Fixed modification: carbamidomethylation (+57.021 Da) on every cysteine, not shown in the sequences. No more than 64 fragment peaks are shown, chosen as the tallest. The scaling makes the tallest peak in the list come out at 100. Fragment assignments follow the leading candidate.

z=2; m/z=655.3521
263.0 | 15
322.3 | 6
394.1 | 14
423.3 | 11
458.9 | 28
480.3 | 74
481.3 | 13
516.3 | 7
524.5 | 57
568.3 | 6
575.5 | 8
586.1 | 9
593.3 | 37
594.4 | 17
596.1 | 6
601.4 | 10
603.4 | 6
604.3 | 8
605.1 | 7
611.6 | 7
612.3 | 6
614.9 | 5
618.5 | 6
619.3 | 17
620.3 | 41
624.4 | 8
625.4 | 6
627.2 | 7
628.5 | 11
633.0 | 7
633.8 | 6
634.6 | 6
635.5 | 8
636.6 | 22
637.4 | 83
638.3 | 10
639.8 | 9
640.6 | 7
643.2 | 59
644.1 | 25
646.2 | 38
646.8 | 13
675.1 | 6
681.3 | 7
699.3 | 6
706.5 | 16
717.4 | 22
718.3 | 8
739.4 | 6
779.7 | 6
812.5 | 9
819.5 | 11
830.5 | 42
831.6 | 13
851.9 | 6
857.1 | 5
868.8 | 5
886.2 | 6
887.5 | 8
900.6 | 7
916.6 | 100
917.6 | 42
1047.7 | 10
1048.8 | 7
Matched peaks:
  322.3 y2
  423.3 y3
  480.3 y4
  593.3 y5
  706.5 y6
  819.5 y7
  916.6 y8
  458.9 y8^2
  1047.7 y9
  524.5 y9^2
  263.0 b2
  394.1 b3
  604.3 b5
  717.4 b6
  830.5 b7
  887.5 b8
  699.3 b6-18
  812.5 b7-18
  646.2 p-18^2
  481.3 y4+i
  594.4 y5+i
  718.3 b6+i
  831.6 b7+i
  917.6 y8+i
  1048.8 y9+i
Candidate: FDMPLLLGTFR
Posterior probability: 99%
Chemical formula: C62H96N14O15S
Calculated mass: 1308.6900 Da
Share of listed intensity explained: 56%
Bond coverage: 8 of 10
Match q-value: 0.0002
Source protein: Protease Do-like PDZ domain-containing protein (CHLRE_03g203730v5, A0A2K3DZ92)
Position in protein: 164-174
Species: Chlamydomonas reinhardtii
Precursor neutral mass: 1308.690 Da

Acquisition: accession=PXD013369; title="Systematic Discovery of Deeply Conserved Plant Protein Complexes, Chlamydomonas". Organism: Chlamydomonas reinhardtii. The sample: run type: fraction series; strain: UTEX 2337 (cell wall-less); material: whole cells; extract: nuclear extract (CelLytic PN kit); method: size exclusion fractionation (BioSep-SEC-s4000), Orbitrap Fusion; fraction: 27. Digested with trypsin. Expect fragment mass errors of up to 0.5 m/z.